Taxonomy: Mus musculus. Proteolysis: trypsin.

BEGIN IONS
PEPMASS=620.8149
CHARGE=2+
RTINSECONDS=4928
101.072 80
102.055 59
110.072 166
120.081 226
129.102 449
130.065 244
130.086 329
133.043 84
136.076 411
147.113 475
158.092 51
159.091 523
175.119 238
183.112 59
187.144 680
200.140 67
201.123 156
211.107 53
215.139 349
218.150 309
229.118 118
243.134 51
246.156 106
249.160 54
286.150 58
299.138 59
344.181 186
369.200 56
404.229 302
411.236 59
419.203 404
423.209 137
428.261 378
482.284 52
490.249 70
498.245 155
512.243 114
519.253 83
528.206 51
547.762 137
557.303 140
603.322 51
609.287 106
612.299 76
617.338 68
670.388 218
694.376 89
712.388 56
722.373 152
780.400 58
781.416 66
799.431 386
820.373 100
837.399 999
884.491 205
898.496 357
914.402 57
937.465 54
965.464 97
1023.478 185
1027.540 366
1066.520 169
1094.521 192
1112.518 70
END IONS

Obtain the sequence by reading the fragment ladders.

In neutral form, the 2+ precursor at m/z 620.8149 has a mass of 1239.615 Da.

Reading the y ions from the C-terminus, with water plus a proton (19.018) as the start:
y1 147.113: +128.095 = K
y2 218.150: +71.037 = A
y3 404.229: +186.079 = W
y4 519.253: +115.024 = D
MH+ minus the last y ion: 721.37 = a stretch that the mass alone does not identify

We read the b series from the N-terminus, starting from a proton (1.007):
b2 286.150: +285.143 = a mass that would fit E + R, or V + W
b3 423.209: +137.059 = H
b4 609.287: +186.078 = W
b5 722.373: +113.086 = L/I
b6 837.399: +115.026 = D
b7 1023.478: +186.079 = W
b8 1094.521: +71.043 = A
Step from the final b ion to the whole peptide (MH+ - H2O): 128.09 = K

Combined: <gap 285.143>HWLDWAK. These steps give only the mass of each gap. Mass does not tell L from I, so L stands for either.

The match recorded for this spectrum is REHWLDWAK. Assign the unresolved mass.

285.143 = RE (calculated 285.144)
Calculated mass 1239.615 Da; observed 1239.615 Da.

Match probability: 0.99
Fragment annotation: imm E at 102.055, imm H at 110.072, y1-H2O at 129.102, y1-NH3 at 130.086, y1 at 147.113, imm W at 159.091, y2-H2O at 200.140, y2-NH3 at 201.123, y2 at 218.150, internal-LD at 229.118, b2 at 286.150, y3 at 404.229, b6²⁺ at 419.203, b3 at 423.209, b7²⁺ at 512.243, y4 at 519.253, b8²⁺ at 547.762, b4 at 609.287, p-NH3²⁺ at 612.299, a5 at 694.376, b5 at 722.373, b6-NH3 at 820.373, b6 at 837.399, y7-H2O at 937.465, b7 at 1023.478, a8 at 1066.520, b8 at 1094.521
Probable second peptide in the scan: TLEVEIEPGVR/2 at m/z 621.34, with y1 at 175.119, b2 at 215.139, b3 at 344.181, y4 at 428.261, y5 at 557.303, y6 at 670.388, y7 at 799.431, y8 at 898.496, y9 at 1027.540